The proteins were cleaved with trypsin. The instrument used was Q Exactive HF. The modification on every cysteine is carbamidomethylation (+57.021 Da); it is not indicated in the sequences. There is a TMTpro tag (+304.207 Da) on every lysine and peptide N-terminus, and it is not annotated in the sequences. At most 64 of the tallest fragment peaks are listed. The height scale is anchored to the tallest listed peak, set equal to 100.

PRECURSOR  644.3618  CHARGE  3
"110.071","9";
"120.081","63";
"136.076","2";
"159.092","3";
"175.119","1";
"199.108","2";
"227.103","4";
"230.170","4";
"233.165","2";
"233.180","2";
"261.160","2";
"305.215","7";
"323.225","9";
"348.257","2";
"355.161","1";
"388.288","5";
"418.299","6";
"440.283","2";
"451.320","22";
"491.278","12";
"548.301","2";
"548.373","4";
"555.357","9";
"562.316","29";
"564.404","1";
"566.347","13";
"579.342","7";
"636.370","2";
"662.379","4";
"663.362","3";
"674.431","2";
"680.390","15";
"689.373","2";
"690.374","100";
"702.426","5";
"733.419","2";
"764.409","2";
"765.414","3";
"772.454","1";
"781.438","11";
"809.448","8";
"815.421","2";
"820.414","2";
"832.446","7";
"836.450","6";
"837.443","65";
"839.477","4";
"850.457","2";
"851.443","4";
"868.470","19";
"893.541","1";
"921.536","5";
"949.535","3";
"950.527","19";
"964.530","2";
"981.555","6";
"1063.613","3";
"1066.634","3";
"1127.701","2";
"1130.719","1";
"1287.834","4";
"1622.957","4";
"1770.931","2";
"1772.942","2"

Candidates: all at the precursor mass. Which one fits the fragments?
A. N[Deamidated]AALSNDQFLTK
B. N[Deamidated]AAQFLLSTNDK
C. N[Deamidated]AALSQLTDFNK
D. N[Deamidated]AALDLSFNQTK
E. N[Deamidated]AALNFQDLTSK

B; N[Deamidated]AAQFLLSTNDK. Matched b and y fragment ions: 3 for A, 12 for B, 3 for C, 3 for D and 3 for E.

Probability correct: 95%
Peak annotations: immonium F = 120.081, int FL-CO = 233.165, int FL = 261.160, whole tag = 305.215, y1+ = 451.320, b2+ = 491.278, b3+ = 562.316, y2+ = 566.347, y3-H2O+ = 662.379, y3-NH3+ = 663.362, y3+ = 680.390, b4+ = 690.374, y4-NH3+ = 764.409, y4+ = 781.438, a5+ = 809.448, b5-NH3+ = 820.414, b5+ = 837.443, y5-H2O+ = 850.457, y5-NH3+ = 851.443, y5+ = 868.470, b6+ = 950.527, y6-NH3+ = 964.530, y6+ = 981.555, b7+ = 1063.613